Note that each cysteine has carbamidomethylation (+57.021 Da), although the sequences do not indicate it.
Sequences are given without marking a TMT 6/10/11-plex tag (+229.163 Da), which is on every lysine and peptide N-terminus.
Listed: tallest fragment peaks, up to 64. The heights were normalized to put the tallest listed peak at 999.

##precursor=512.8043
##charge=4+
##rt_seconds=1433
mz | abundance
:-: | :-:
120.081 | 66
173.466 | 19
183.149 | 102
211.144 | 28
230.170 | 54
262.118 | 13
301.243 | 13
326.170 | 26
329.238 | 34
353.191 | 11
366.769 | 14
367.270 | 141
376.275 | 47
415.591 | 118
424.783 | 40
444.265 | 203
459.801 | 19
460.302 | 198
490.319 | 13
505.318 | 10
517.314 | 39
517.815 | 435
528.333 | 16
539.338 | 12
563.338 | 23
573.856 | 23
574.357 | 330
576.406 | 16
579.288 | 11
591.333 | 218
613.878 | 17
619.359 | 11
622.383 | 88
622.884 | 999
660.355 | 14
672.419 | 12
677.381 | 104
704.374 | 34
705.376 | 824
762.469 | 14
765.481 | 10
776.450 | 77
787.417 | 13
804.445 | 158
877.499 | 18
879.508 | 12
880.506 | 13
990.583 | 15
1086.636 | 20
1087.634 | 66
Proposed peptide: VDFNVPLDADKK, 99%
Modifications: only the fixed ones
Theoretical neutral mass: 2047.1922 Da
Error: -2.0 ppm
Intensity explained: 89%
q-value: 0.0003
Measured neutral mass: 2047.188 Da
Ions assigned: y1 at 376.275; y2(2+) at 367.270; y3(2+) at 424.783; y4(2+) at 460.302; y5(2+) at 517.815; y6(2+) at 574.357; y7(2+) at 622.884; y7(3+) at 415.591; y8(2+) at 672.419; b1 at 329.238; b2 at 444.265; b3 at 591.333; b4 at 705.376; b5 at 804.445; y7-H2O(2+) at 613.878; b5-NH3 at 787.417; a1 at 301.243; a3 at 563.338; a4 at 677.381; a5 at 776.450; int PL-CO at 183.149; int PL at 211.144; int FN at 262.118; int PLD at 326.170; imm. F at 120.081; intact tag at 230.170

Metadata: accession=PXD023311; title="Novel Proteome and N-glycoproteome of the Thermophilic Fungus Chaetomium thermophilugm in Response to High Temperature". Sample origin: Thermochaetoides thermophila. Experimental condition: strain: CGMCC 3.17990; material: mycelium; medium: CCM medium; time: 3 days growth; temperature: 30, 50 and 55 °C mixed in one TMT set; fraction: 4. Proteolysis: trypsin. These are HCD spectra acquired on Q Exactive Plus.